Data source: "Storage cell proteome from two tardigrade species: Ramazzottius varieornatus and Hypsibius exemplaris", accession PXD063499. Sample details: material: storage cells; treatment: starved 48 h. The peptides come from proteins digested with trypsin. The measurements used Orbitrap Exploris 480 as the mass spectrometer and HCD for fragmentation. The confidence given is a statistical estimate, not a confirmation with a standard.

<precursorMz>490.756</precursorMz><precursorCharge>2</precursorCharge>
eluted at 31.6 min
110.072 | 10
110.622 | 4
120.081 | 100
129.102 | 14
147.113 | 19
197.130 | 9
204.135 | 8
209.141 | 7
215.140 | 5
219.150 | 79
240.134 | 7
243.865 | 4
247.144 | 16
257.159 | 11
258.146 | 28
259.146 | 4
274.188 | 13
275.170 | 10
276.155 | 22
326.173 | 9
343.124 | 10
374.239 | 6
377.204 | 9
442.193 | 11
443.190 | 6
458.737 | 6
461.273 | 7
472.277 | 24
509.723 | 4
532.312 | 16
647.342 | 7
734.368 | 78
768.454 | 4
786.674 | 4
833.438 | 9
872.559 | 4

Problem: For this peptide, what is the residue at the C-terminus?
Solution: Lysine, K.

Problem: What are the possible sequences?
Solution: FVSDASVQK
Confidence: high, 99%

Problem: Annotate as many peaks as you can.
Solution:
- immonium F, 120.081
- a2, 219.150
- y7, 734.368
- y2-NH3, 258.146
- y1, 147.113
- b2, 247.144
- y5, 532.312
- y1-H2O, 129.102
- y2-H2O, 257.159
- y2, 275.170
- y8, 833.438
- y6, 647.342
- y4, 461.273
- y3, 374.239

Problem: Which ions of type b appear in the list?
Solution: b2.

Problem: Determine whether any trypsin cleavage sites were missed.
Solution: The peptide contains none.

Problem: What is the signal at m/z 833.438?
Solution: The peak at m/z 833.438 is the ion y8, which here means the last 8 residues (VSDASVQK), charge 1+.

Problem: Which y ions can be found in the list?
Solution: y1, y2, y3, y4, y5, y6, y7 and y8.